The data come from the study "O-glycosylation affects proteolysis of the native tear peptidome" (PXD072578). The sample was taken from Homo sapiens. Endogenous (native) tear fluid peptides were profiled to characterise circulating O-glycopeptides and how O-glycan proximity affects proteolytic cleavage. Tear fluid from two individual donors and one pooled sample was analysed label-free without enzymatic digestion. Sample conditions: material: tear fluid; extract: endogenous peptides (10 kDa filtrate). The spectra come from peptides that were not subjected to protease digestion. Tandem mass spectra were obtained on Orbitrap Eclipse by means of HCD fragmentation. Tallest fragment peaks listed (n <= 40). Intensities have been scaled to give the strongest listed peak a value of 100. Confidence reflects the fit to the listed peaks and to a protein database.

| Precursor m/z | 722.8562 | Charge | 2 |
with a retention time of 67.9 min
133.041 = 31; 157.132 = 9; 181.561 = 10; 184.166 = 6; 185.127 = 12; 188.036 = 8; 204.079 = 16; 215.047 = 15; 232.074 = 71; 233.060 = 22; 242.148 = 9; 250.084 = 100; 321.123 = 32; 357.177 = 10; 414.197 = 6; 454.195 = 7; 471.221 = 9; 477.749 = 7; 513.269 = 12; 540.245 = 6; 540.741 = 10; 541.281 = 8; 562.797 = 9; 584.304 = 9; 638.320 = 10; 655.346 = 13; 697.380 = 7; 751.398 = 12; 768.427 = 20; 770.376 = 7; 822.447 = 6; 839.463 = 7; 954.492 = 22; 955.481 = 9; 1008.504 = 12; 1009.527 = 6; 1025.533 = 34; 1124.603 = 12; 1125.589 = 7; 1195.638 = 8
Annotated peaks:
  250.084 y2
  321.123 y3
  185.127 b2
  655.346 b6
  768.427 b7
  839.463 b8
  954.492 b9
  1025.533 b10
  1124.603 b11
  1195.638 b12
  232.074 y2-H2O
  638.320 b6-NH3
  751.398 b7-NH3
  822.447 b8-NH3
  1008.504 b10-NH3
  157.132 a2
  357.177 internal-LQD
  414.197 internal-DNIA
  471.221 internal-LQDN
Proposed peptide: ALLQDNIADAVAC(+57.02)A - 99%
Modifications: carbamidomethylation on C13
Formula: C60H101N17O22S
Error: -3.4 ppm
Intensity explained: 65%
Backbone bonds with an ion: 8 of 13
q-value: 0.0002
Organism: Homo sapiens
Residues the ladder does not order: A1-L2, L3-N6, C13-A14